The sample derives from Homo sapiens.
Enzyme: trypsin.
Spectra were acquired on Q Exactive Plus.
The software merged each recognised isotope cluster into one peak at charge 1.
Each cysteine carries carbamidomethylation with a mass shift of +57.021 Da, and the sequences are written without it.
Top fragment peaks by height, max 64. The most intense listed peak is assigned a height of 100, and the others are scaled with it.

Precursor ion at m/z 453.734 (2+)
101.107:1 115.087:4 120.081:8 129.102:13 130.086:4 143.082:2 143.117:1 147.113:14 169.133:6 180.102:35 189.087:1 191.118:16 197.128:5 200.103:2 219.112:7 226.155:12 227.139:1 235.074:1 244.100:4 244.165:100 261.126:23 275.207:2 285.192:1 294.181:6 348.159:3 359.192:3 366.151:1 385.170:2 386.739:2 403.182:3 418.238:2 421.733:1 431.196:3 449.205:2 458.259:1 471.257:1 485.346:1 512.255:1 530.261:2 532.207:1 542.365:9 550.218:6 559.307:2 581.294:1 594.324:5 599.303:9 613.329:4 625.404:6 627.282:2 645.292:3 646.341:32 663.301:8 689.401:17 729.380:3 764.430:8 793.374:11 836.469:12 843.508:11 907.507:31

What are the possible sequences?
LM[Oxidation]STVDPK - 0.99

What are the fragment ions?
* 244.165 = y2
* 646.341 = y6
* 261.126 = b2
* 147.113 = y1
* 129.102 = y1-H2O
* 226.155 = y2-H2O
* 793.374 = y7
* 599.303 = b6-CH4SO
* 663.301 = b6
* 197.128 = b2-CH4SO
* 130.086 = y1-NH3
* 403.182 = internal-STVD
* 348.159 = b3
* 729.380 = y7-CH4SO
* 431.196 = b4-H2O
* 359.192 = y3
* 645.292 = b6-H2O
* 559.307 = y5
* 449.205 = b4
* 530.261 = b5-H2O
* 421.733 = parent-CH4SO^2
* 101.107 = imm(K)
* 227.139 = y2-NH3
* 458.259 = y4
* 235.074 = internal-M[Oxidation]S
* 189.087 = internal-ST

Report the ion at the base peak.
Ion y2 is the peak at m/z 244.165: the last 2 residues (PK), charge 1+.

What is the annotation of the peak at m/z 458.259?
m/z 458.259 is y4: the last 4 residues (VDPK), charge 1+.